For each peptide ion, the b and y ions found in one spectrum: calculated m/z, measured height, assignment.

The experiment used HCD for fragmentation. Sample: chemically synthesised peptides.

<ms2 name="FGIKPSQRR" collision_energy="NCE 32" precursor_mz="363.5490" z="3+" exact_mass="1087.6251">
<mz>471.29 322.19 386.23 643.36 175.12 442.77 205.10 546.31 273.66 459.28 771.46 272.17</mz>
<intensity>100 64 56 29 27 17 6 3 2 2 2 1</intensity>
<label>"y8^2" "y5^2" "y6^2" "y5" "y1" "y7^2" "b2" "y4" "y4^2" "y3" "y6" "b5^2"</label>
</ms2>

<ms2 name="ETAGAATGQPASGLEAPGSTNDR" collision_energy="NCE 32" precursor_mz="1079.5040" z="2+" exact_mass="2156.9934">
<mz>1371.65 746.34 817.38 1556.73 1116.53 1203.56 1657.78 946.42 1728.81 175.12 430.19 686.33 1274.60 501.23 787.36 1059.51 505.24 602.28 1499.71 302.13 359.16 404.19 649.29 659.30 231.10 290.15 592.27</mz>
<intensity>100 49 22 19 14 13 11 10 7 6 6 6 5 4 4 4 3 3 3 2 2 2 2 2 1 1 1</intensity>
<label>"y14" "y7" "y8" "y16" "y11" "y12" "y17" "y9" "y18" "y1" "b5" "y14^2" "y13" "b6" "b9" "y10" "y4" "b7" "y15" "b3" "b4" "y3" "y6" "b8" "b2" "y2" "y5"</label>
</ms2>

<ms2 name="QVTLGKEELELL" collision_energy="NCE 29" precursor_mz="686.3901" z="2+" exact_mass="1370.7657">
<mz>245.19 228.13 1144.65 1127.59 132.10 930.51 564.30 329.18 1043.60 998.55 442.27 620.84 885.47 499.78 374.23 499.29 1240.68 873.49 443.24 756.43 1243.71 487.31 627.38 437.25</mz>
<intensity>100 54 53 43 37 26 25 22 13 11 10 10 9 7 6 5 5 4 3 3 3 2 2 1</intensity>
<label>"y2" "b2" "y10" "b10" "y1" "y8" "b10^2" "b3" "y9" "b9" "b4" "b11^2" "b8" "b9^2" "y3" "b5" "b11" "y7" "b8^2" "b7" "y11" "y4" "b6" "y7^2"</label>
</ms2>

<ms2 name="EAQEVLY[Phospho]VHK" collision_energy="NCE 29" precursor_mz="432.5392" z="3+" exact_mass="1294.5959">
<mz>626.27 739.35 370.18 383.24 419.71 284.17 147.11 313.64 838.42 458.19 329.15 484.24 557.26 967.46 201.09</mz>
<intensity>100 74 46 30 24 21 19 14 13 5 4 3 2 2 1</intensity>
<label>"y4" "y5" "y5^2" "y3" "y6^2" "y2" "y1" "y4^2" "y6" "b4" "b3" "y7^2" "b5" "y7" "b2"</label>
</ms2>

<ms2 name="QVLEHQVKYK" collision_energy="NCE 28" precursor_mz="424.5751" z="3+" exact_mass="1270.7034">
<mz>522.80 401.73 466.25 147.11 310.18 665.40 537.34 563.31 802.46 572.33 438.27 607.32 228.13 333.20 931.50</mz>
<intensity>100 72 39 37 31 29 24 21 18 17 15 13 5 4 3</intensity>
<label>"y8^2" "y6^2" "y7^2" "y1" "y2" "y5" "y4" "b9^2" "y6" "y9^2" "y3" "b5" "b2" "y5^2" "y7"</label>
</ms2>

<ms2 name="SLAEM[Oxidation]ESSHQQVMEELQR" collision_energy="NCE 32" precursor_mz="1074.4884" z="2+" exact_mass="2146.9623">
<mz>974.43 1160.57 1032.51 545.30 175.12 416.26 805.39 1297.63 401.20 674.35 1471.70 201.12 904.46 1384.66 272.16 303.18 938.91</mz>
<intensity>100 100 82 73 64 64 64 64 55 36 36 27 27 27 18 18 18</intensity>
<label>"y16^2" "y9" "y8" "y4" "y1" "y3" "y6" "y10" "b4" "y5" "y12" "b2" "y7" "y11" "b3" "y2" "y15^2"</label>
</ms2>

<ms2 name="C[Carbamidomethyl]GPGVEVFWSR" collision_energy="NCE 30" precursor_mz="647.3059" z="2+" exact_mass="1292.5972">
<mz>538.78 823.41 1076.55 595.30 694.37 979.50 922.48 218.06 448.23 262.15 315.11 372.13 471.20 567.29 1133.57 175.12 600.24 699.31</mz>
<intensity>100 97 46 38 38 38 26 21 17 11 11 11 11 9 9 6 4 2</intensity>
<label>"y9^2" "y6" "y9" "y4" "y5" "y8" "y7" "b2" "y3" "y2" "b3" "b4" "b5" "y10^2" "y10" "y1" "b6" "b7"</label>
</ms2>

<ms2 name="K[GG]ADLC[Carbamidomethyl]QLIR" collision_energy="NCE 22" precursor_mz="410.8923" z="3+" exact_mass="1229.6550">
<mz>529.35 401.29 542.29 288.20 429.21 702.32 689.38 830.38 175.12 351.67 345.19 415.69 314.18 201.15 265.18 271.65 401.73 472.24 215.11 943.47 802.46</mz>
<intensity>100 89 71 53 42 22 17 17 16 15 14 9 7 4 4 4 4 3 2 2 1</intensity>
<label>"y4" "y3" "b4" "y2" "b3" "b5" "y5" "b6" "y1" "b5^2" "y5^2" "b6^2" "b2" "y3^2" "y4^2" "b4^2" "y6^2" "b7^2" "b3^2" "b7" "y6"</label>
</ms2>

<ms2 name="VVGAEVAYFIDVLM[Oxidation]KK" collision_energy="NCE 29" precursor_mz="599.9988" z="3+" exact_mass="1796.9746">
<mz>800.43 199.14 849.96 1009.58 1172.64 1243.68 749.42 671.88 862.51 736.40 622.34 634.40 771.92 256.17 422.24 535.33 586.82 147.11 275.21 456.25 1342.74 431.76 505.29</mz>
<intensity>100 23 17 16 16 14 11 10 10 9 8 6 5 4 4 4 4 2 2 2 2 1 1</intensity>
<label>"y14^2" "b2" "y15^2" "y8" "y9" "y10" "y6" "y11^2" "y7" "y12^2" "y10^2" "y5" "y13^2" "b3" "y3" "y4" "y9^2" "y1" "y2" "b5" "y11" "y7^2" "y8^2"</label>
</ms2>

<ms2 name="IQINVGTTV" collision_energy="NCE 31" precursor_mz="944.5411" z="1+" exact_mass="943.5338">
<mz>242.15 469.28 568.35 355.23 476.27 219.13 590.31 625.37 320.18 377.20 703.40 726.41</mz>
<intensity>100 30 28 22 8 7 5 4 3 3 3 2</intensity>
<label>"b2" "b4" "b5" "b3" "y5" "y2" "y6" "b6" "y3" "y4" "y7" "b7"</label>
</ms2>

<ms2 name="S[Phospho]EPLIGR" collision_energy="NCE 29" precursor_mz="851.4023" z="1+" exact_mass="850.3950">
<mz>555.36 684.40 232.14 175.12 345.22</mz>
<intensity>100 51 14 5 2</intensity>
<label>"y5" "y6" "y2" "y1" "y3"</label>
</ms2>